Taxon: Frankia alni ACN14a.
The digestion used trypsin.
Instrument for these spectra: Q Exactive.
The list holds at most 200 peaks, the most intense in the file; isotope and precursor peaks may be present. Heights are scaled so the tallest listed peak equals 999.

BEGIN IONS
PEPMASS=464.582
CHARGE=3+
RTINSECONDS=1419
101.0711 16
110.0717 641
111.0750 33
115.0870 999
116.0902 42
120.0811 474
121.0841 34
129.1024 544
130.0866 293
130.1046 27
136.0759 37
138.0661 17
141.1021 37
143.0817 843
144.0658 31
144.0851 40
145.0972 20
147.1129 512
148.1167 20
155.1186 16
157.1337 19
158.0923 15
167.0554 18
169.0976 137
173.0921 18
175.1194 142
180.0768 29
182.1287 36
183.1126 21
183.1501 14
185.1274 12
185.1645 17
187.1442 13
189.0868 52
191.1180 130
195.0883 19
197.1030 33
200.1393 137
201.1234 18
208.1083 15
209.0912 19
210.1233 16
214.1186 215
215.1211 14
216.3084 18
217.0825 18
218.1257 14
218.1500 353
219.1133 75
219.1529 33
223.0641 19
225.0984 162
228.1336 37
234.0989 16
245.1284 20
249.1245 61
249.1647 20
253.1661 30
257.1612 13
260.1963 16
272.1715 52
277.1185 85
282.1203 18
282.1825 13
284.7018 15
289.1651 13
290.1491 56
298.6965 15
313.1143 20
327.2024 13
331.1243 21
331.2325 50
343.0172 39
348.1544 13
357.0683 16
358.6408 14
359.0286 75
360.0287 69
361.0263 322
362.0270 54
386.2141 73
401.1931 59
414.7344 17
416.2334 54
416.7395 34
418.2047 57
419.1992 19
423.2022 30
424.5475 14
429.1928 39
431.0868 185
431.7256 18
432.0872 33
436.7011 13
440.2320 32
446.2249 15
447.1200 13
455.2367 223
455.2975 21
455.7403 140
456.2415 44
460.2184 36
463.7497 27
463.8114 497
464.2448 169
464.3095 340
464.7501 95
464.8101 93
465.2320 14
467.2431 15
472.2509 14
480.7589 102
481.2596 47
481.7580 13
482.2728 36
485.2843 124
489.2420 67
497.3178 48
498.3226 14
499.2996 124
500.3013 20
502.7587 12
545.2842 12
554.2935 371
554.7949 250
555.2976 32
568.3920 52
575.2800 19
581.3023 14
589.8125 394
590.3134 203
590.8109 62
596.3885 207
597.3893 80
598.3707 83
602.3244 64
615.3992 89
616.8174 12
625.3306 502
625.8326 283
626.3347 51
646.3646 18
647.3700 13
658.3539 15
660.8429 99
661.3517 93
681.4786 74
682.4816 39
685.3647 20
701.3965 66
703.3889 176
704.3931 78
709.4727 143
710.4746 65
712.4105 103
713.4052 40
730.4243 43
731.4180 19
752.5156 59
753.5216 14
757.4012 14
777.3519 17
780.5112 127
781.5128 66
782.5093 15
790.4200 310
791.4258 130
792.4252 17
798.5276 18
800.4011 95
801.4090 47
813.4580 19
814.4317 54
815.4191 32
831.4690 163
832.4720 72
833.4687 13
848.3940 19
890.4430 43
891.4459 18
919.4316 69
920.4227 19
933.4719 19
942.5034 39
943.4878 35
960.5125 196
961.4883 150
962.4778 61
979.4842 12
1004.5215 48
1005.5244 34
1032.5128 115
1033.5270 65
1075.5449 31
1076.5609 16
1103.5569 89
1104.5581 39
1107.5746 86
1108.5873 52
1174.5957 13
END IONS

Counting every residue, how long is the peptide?
Number of residues: 13.

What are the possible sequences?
{"AAAAFETDRQLAK": "very high"}

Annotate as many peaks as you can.
- 147.1129: y1+
- 218.1500: y2+
- 331.2325: y3+
- 615.3992: y5+
- 730.4243: y6+
- 831.4690: y7+
- 416.2334: y7++
- 960.5125: y8+
- 480.7589: y8++
- 1107.5746: y9+
- 554.2935: y9++
- 589.8125: y10++
- 625.3306: y11++
- 660.8429: y12++
- 143.0817: b2+
- 214.1186: b3+
- 1174.5957: b11+
- 129.1024: y1-H2O+
- 130.0866: y1-NH3+
- 200.1393: y2-H2O+
- 201.1234: y2-NH3+
- 598.3707: y5-NH3+
- 712.4105: y6-H2O+
- 813.4580: y7-H2O+
- 942.5034: y8-H2O+
- 943.4878: y8-NH3+
- 472.2509: y8-NH3++
- 545.2842: y9-H2O++
- 581.3023: y10-NH3++
- 616.8174: y11-NH3++
- 115.0870: a2+
- 157.1337: int. LA-CO
- 185.1274: int. LA
- 189.0868: int. TD-CO
- 191.1180: int. AF-CO
- 217.0825: int. TD
- 219.1133: int. AF
- 249.1245: int. FE-CO
- 277.1185: int. FE
- 290.1491: int. AAF
- 348.1544: int. AFE
- 101.0711: immonium Q
- 120.0811: immonium F
- 116.0902: a2+ M+1
- 121.0841: immonium F M+1
- 130.1046: y1-H2O+ M+1
- 144.0851: b2+ M+1
- 148.1167: y1+ M+1
- 215.1211: b3+ M+1
- 219.1529: y2+ M+1
- 481.2596: y8++ M+1
- 481.7580: y8++ M+2
- 554.7949: y9++ M+1
- 555.2976: y9++ M+2
- 590.3134: y10++ M+1
- 590.8109: y10++ M+2
- 625.8326: y11++ M+1
- 626.3347: y11++ M+2
- 832.4720: y7+ M+1
- 833.4687: y7+ M+2
- 1108.5873: y9+ M+1
Looks chimeric with: HSGFPGGLR [z=2] - y1+ 175.1194, b2+ 225.0984, b3+ 282.1203, y5+ 499.2996, y6+ 646.3646, y7+ 703.3889, y8+ 790.4200